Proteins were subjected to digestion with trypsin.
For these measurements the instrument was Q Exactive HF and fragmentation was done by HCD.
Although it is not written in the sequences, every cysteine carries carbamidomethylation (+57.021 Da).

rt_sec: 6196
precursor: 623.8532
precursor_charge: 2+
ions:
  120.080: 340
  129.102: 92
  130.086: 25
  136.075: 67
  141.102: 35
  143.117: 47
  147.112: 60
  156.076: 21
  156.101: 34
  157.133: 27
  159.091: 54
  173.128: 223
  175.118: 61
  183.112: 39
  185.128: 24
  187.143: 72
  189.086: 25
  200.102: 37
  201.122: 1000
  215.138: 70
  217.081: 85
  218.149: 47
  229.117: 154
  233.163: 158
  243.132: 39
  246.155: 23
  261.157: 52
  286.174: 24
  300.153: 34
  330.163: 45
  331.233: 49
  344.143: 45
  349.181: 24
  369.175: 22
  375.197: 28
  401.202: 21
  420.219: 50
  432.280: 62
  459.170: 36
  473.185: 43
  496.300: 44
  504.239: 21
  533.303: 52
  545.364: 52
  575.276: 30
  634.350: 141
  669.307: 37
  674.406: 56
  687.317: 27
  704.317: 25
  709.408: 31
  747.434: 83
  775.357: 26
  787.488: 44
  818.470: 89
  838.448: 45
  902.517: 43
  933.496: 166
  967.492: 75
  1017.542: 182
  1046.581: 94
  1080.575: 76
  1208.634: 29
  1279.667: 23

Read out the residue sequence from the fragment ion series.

The 2+ precursor ion, m/z 623.8532, has neutral mass 1245.692 Da.

Reading the y ions from the C-terminus, with water plus a proton (19.018) as the start:
y1 175.118: +156.100 = R
y3 349.181: +174.063 = possibly S + S
y4 420.219: +71.038 = A
y5 533.303: +113.084 = L/I
y6 634.350: +101.047 = T
y7 747.434: +113.084 = L/I
y8 818.470: +71.036 = A
y9 933.496: +115.026 = D
y10 1046.581: +113.085 = L/I
Between the last y ion and the whole peptide (MH+): 200.12 = a gap, perhaps L/I + S, or T + V

So far the sequence reads [200.12]LDALTLA[174.063]R, with masses in place of the unread parts. L stands for leucine or isoleucine, which have the same mass.

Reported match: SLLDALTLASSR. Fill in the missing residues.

SL weighs 200.116, for the gap of 200.12.
SS weighs 174.064, for the gap of 174.063.
Whole peptide: calculated 1245.693 Da, measured 1245.692.

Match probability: 0.99
Assignments: 175.12 y1+ | 349.18 y3+ | 420.22 y4+ | 533.30 y5+ | 634.35 y6+ | 747.43 y7+ | 818.47 y8+ | 933.50 y9+ | 1046.58 y10+ | 201.12 b2+ | 183.11 b2-H2O+ | 173.13 a2+ | 157.13 internal-AL-CO | 185.13 internal-AL | 187.14 internal-LT-CO | 215.14 internal-LT | 229.12 internal-LD | 286.17 internal-ALT | 300.15 internal-LDA | 401.20 internal-DALT